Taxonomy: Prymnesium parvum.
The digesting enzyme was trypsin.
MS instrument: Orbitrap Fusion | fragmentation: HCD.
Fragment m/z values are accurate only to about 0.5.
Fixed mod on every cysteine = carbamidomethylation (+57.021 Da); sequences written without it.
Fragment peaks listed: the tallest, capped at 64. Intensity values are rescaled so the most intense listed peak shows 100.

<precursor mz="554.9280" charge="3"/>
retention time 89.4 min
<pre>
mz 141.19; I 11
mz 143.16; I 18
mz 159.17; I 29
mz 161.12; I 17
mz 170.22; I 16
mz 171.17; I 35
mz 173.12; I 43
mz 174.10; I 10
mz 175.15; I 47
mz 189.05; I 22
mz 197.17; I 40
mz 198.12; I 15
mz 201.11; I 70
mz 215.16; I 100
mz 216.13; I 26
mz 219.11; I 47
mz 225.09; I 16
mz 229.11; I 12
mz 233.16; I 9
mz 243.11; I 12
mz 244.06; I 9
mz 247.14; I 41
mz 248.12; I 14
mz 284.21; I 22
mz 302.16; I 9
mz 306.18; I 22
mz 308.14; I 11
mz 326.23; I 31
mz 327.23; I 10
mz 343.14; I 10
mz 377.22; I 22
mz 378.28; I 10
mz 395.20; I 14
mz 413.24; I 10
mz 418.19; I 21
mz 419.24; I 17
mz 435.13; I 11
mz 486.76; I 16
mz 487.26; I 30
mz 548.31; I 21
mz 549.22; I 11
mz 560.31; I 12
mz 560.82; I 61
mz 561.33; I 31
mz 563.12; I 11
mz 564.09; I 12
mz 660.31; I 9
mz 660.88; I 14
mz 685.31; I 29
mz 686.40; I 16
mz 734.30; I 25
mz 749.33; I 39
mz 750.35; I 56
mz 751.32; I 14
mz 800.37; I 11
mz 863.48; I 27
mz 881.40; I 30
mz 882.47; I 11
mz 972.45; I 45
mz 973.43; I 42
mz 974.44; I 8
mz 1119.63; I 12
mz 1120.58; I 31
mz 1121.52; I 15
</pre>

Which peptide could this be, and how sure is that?
EITSLFGDDHELMR
Assignment confidence: confident
Alternative assignments: -

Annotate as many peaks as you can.
y(1)	175.15
y(2)	306.18
y(4)	548.31
y(5)	685.31
y(6)	800.37
y(8)	972.45
y(8) 2+	486.76
y(9)	1119.63
y(9) 2+	560.31
y(11) 2+	660.31
b(2)	243.11
b(8)	863.48
b(2)-H2O	225.09
b(3)-H2O	326.23
b(4)-H2O	413.24
a(2)	215.16
y(5) iso1	686.40